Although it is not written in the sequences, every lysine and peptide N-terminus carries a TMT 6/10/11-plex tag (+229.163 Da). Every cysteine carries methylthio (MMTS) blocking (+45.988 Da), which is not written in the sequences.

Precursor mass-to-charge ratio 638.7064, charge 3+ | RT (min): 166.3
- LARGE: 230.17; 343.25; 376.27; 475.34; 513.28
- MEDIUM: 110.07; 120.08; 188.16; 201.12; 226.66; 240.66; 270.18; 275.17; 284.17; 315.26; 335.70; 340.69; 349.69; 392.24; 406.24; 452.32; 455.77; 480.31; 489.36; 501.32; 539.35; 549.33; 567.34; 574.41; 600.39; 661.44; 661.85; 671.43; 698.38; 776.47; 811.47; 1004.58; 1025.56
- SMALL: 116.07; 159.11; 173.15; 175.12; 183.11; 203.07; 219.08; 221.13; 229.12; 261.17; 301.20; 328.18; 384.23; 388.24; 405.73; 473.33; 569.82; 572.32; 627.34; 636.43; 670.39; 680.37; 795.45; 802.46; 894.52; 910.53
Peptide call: LHSMIVDLDSVVK, confident, 99%
Mods: only the fixed ones
Precursor mass error: -4.6 ppm
From protein: MICOS complex subunit Mic60 (Immt, Q3KR86)
Organism: Rattus norvegicus
Order not shown by the fragments: none
Assignments: 110.07 -> Imm-H, 201.12 -> int(DL-CO), 203.07 -> int(DS), 219.08 -> int(SM), 229.12 -> int(DL), 230.17 -> cleaved tag, 240.66 -> b2 2+, 275.17 -> b3-H2O 2+, 284.17 -> b3 2+, 315.26 -> a1, 328.18 -> int(IVD), 340.69 -> b4-H2O 2+, 343.25 -> b1, 349.69 -> b4 2+, 376.27 -> y1, 406.24 -> b5 2+, 452.32 -> a2, 455.77 -> b6 2+, 475.34 -> y2, 480.31 -> b2, 513.28 -> b7 2+, 539.35 -> a3, 549.33 -> b3-H2O, 567.34 -> b3, 569.82 -> b8 2+, 574.41 -> y3, 627.34 -> b9 2+, 661.44 -> y4, 661.85 -> b10-H2O 2+, 670.39 -> a4, 680.37 -> b4-H2O, 698.38 -> b4, 776.47 -> y5, 811.47 -> b5, 910.53 -> b6, 1004.58 -> y7, 1025.56 -> b7

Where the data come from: Species listed for the study: Mus musculus and Rattus norvegicus. Proteolysis was carried out with trypsin. MS/MS acquired on Q Exactive HF.